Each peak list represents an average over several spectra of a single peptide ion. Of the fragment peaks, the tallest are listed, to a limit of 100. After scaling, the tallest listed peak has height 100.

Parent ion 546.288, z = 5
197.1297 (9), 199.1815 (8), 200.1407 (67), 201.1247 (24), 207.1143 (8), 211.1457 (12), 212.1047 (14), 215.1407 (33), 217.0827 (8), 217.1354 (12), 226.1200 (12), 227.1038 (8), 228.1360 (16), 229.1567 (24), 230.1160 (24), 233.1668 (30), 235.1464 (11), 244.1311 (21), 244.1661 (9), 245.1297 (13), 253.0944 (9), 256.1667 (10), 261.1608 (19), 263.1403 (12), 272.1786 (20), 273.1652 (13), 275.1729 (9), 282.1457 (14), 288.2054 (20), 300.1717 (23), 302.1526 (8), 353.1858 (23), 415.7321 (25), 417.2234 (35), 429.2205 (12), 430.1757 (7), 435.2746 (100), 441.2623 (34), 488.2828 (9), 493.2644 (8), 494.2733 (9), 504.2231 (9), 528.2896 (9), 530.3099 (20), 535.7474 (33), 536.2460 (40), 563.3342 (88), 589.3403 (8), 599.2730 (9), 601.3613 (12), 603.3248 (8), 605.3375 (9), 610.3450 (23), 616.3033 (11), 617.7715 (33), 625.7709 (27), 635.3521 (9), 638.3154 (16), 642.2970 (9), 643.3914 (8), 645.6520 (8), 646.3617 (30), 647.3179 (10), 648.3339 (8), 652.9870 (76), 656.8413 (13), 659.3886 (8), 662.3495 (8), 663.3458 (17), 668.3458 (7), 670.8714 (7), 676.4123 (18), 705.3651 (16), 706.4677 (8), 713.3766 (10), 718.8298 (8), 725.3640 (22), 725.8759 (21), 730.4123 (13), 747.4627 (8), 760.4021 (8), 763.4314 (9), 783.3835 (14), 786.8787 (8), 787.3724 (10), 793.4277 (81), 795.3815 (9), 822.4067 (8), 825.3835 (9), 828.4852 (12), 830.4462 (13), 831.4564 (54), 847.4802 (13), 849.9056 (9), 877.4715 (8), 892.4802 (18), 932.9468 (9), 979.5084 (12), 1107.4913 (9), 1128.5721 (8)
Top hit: QVAAILHDPEASENDKYVALQFLR
Probability correct: 90%
Other possibilities: none close
Mods: none
Theoretical neutral mass: 2726.4028 Da
Backbone bonds with an ion: 5 of 23
From protein: Fumarate hydratase class I, anaerobic (fumB, P14407)
Protein positions: 69-92
Order taken from the database: Q1-V2, A3-V18, A19-L20, L23-R24
Explained peaks:
ion	m/z
y2	288.2054
y3	435.2746
y4	563.3342
y6	747.4627
b2	228.1360
y5-NH3	659.3886
b3-NH3	282.1457
b4-NH3	353.1858
b8-H2O 2+	415.7321
b11-NH3	1128.5721
b15-H2O 2+	786.8787
b15-NH3 2+	787.3724
b17-NH3 2+	932.9468
a2	200.1407
internal-AAI	256.1667

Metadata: Species: Escherichia coli. Fragmented by HCD.